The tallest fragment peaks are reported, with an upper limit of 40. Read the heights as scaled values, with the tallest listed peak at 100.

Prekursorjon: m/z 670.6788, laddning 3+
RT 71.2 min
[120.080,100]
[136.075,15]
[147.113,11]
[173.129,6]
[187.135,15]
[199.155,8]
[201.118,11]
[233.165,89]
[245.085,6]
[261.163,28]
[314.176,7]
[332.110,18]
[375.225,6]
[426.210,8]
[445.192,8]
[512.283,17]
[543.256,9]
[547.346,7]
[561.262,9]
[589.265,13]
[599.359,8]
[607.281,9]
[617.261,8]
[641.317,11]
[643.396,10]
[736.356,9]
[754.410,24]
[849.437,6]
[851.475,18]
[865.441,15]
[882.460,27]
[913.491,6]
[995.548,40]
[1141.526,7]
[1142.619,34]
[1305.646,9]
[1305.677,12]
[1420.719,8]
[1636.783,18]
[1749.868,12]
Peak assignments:
| m/z | ion |
|---|---|
| 147.113 | y1 |
| 375.225 | y3 |
| 512.283 | y4 |
| 641.317 | y5 |
| 754.410 | y6 |
| 882.460 | y7 |
| 995.548 | y8 |
| 1142.619 | y9 |
| 1305.677 | y10 |
| 1420.719 | y11 |
| 1636.783 | y13 |
| 1749.868 | y14 |
| 261.163 | b2 |
| 865.441 | y7-17 |
| 233.165 | a2 |
| 332.110 | internal-SED |
| 445.192 | internal-LSED |
| 120.080 | Imm-F |
| 136.075 | Imm-Y |
Peptide matches: {"FILSEDYFLQLEHDLK": "confident"}
Elemental formula: C95H140N20O28
Bonds covered: 12 of 15
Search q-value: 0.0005
Measured neutral mass: 2009.015 Da

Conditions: The proteins underwent trypsin digestion.